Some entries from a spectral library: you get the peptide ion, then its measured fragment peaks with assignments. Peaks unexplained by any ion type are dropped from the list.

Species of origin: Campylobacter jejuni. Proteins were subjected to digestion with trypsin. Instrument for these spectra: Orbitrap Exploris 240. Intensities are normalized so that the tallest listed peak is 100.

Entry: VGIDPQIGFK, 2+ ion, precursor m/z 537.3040
157.097	14	b2
171.113	6	int. GI
201.123	6	int. ID-CO
226.119	15	int. PQ
229.118	9	int. ID
270.181	5	b3
286.140	8	int. GID
339.202	6	int. PQI
341.147	3	int. DPQ
345.203	7	y6 2+
351.203	12	y3
385.207	7	b4
464.285	17	y4
543.294	3	int. PQIGF
575.322	4	y5-NH3
592.346	7	y5
689.398	100	y6
804.425	33	y7
917.512	8	y8
974.530	36	y9
Reliability: 0.99

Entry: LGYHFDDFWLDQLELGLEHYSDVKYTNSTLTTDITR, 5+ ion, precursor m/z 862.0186
159.092	100	imm. W
175.119	8	y1
215.139	9	int. TL
229.119	9	int. LD
243.134	11	int. LE
244.093	26	int. DQ
357.177	17	int. LDQ
389.251	18	y3
415.197	6	int. WLD
486.220	8	int. DQLE
504.279	8	y4
591.257	24	b9 2+
605.325	18	y5
647.798	6	b10 2+
705.312	10	b11 2+
706.374	37	y6
733.334	5	b6
757.397	11	y13 2+
805.398	10	y21 3+
806.928	12	y14 2+
819.457	24	y7
843.095	12	y22 3+
848.357	21	b7
886.107	14	y23 3+
886.441	32	y23 3+ iso1
907.963	7	y16 2+
920.505	18	y8
923.804	13	y24 3+
995.426	88	b8
1004.832	20	y26 3+
1007.536	23	y9
1042.533	11	y27 3+
1058.021	11	y18 2+
1058.521	19	y18 2+ iso1
1121.582	22	y10
1153.510	15	a9
1179.090	6	y20 2+
1181.503	58	b9
1207.595	21	y21 2+
1222.629	30	y11
1264.140	14	y22 2+
1294.599	9	b10
1328.664	6	y23 2+
1329.164	11	y23 2+ iso1
1385.206	7	y24 2+
1385.695	32	y12
1409.629	8	b11
Reliability: 0.99